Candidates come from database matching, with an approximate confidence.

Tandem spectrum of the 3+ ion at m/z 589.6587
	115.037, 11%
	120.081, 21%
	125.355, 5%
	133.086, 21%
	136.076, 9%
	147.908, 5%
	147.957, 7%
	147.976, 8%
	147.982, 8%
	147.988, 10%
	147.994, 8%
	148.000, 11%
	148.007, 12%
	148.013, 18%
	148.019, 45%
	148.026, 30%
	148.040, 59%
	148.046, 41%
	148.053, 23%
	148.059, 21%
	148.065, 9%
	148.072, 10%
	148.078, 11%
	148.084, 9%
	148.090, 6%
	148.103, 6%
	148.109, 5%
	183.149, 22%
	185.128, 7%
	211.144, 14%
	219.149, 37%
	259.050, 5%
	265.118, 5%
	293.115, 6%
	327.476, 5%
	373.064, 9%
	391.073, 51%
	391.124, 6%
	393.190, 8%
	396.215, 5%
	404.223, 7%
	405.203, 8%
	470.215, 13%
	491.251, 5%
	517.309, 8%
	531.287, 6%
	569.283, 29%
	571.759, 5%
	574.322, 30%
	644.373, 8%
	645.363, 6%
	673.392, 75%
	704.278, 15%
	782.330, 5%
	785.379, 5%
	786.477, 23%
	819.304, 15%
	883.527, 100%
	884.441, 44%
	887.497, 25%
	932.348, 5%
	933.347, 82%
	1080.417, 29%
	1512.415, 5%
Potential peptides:
#1 GFHQVPFAPIVFIER[Label:13C(6)15N(4)]: 0.99
PTMs: a heavy SILAC label on R15; Precursor error: -0.0 ppm; Share of listed intensity explained: 30%; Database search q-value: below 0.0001; Source protein: Glutamine--tRNA ligase (QARS1, P47897); Residues: 602-616; Organism: Homo sapiens; Order taken from the database: G1-Q4, P6-A8, F12-E14
Annotation:
  185.128 y1+
  574.322 y4+
  673.392 y5+
  786.477 y6+
  883.527 y7+
  470.215 b4+
  569.283 b5+
  884.441 b8+
  491.251 b9++
  120.081 Imm-F

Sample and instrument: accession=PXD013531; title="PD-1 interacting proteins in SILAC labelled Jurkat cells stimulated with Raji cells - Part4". The sample was prepared from Homo sapiens. Recorded for this sample: strain: Jurkat T cells with heavy-labelled Raji B cells; material: PD-1-OST affinity-purified complexes from cell lysate; extract: Strep-Tactin affinity purification. Proteolysis: trypsin. Instrument of acquisition: Orbitrap Fusion Lumos. Note that fragments of known charge are reported as if singly charged.